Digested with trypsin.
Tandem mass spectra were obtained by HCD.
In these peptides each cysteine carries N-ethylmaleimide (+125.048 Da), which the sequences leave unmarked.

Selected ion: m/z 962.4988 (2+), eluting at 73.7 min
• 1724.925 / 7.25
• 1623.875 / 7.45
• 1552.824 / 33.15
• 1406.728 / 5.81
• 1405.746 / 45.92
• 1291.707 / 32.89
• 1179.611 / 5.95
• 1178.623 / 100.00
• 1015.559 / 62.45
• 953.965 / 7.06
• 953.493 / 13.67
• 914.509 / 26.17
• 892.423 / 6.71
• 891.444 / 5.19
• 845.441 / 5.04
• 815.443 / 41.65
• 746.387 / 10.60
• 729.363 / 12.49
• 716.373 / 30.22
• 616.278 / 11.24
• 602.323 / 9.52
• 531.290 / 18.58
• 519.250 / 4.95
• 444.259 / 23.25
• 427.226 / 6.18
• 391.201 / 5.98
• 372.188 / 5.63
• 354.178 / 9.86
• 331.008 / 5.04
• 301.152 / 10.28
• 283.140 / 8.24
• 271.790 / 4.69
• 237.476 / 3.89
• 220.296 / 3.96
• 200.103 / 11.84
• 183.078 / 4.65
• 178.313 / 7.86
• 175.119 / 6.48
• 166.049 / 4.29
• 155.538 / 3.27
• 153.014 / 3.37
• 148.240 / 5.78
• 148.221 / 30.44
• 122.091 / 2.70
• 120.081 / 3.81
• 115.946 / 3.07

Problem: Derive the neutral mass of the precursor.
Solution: With 1.00728 as the proton mass, (m/z − 1.00728) × 2 = 1922.983 Da.

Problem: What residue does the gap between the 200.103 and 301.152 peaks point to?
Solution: They sit 101.049 apart, and that matches threonine (T) (residue mass 101.048).

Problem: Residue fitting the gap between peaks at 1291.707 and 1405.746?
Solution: The gap amounts to 114.039; the matching residue is asparagine (N) at residue mass 114.043.

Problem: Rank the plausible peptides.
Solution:
1) AQTAFNLYTVVNASPATR	very high

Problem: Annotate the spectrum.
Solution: {"y11": 1178.623, "y10": 1015.559, "y13": 1405.746, "y8": 815.443, "y14": 1552.824, "y12": 1291.707, "y7": 716.373, "y9": 914.509, "y4": 444.259, "y5": 531.290, "precursor-H2O++": 953.493, "b7-NH3": 729.363, "b2": 200.103, "b6-NH3": 616.278, "b7": 746.387, "b3": 301.152, "b4-H2O": 354.178, "y6": 602.323, "b3-H2O": 283.140, "y15": 1623.875, "y16": 1724.925, "b8-NH3": 892.423, "y1": 175.119, "y4-NH3": 427.226, "int NLY": 391.201, "b4": 372.188, "b8-H2O": 891.444, "b5": 519.250, "b2-NH3": 183.078, "imm. F": 120.081}